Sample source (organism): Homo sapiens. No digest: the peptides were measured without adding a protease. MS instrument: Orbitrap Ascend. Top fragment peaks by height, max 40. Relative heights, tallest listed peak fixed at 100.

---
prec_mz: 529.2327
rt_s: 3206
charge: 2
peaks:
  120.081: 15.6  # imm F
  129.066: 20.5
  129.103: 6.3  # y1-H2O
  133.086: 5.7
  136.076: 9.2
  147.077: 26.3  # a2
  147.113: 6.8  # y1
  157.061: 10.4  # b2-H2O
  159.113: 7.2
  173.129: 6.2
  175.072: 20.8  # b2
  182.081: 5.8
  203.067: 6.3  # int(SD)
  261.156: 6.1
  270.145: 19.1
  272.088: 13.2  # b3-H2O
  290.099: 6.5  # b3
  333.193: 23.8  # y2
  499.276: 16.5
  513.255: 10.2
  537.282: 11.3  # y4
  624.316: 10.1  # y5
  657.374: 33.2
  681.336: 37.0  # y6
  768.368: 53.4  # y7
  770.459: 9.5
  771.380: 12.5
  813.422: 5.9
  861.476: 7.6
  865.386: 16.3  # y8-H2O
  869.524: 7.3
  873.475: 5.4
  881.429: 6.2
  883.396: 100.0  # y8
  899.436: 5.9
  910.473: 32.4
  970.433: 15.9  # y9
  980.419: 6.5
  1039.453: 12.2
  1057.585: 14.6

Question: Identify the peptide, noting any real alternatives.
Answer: SSDSGSGFWK
Confidence: almost certain, 99%